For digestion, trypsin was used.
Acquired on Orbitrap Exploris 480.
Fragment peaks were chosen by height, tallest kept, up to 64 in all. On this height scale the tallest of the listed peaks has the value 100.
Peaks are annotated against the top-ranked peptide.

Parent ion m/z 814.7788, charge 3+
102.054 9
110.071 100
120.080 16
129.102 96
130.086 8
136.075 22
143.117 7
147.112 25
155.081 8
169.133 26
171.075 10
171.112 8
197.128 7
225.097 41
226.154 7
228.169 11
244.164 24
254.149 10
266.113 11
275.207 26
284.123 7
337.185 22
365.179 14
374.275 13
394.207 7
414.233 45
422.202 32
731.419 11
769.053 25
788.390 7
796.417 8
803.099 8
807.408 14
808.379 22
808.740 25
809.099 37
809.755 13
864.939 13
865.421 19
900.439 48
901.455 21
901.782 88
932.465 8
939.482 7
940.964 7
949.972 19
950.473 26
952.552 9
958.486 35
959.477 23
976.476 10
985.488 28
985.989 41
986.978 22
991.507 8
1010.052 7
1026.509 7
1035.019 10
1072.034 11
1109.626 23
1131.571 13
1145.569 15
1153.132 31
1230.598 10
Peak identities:
ion	m/z
y1	147.112
y2	275.207
y3	374.275
y21(2+)	1153.132
b2	225.097
b14(2+)	808.379
b16(2+)	900.439
b17(2+)	949.972
b18(2+)	985.488
b19(2+)	1035.019
y1-18	129.102
y1-17	130.086
b17-18(2+)	940.964
b19-17(2+)	1026.509
p-17(3+)	809.099
immonium E	102.054
immonium H	110.071
immonium Y	136.075
b17(2+) isotope	950.473
b18(2+) isotope	985.989
Possible peptides:
#1 HSSLDC[+57.0215]VLRPTEGYLAVAVVKK (prob. 90%)
Modified residues: carbamidomethylation on C6
Formula: C108H180N30O32S
Calculated monoisotopic mass: 2441.3101 Da
Mass error: +1.8 ppm
Matched intensity: 46%
Stretches of unproven order: S3-Y14, L15-A16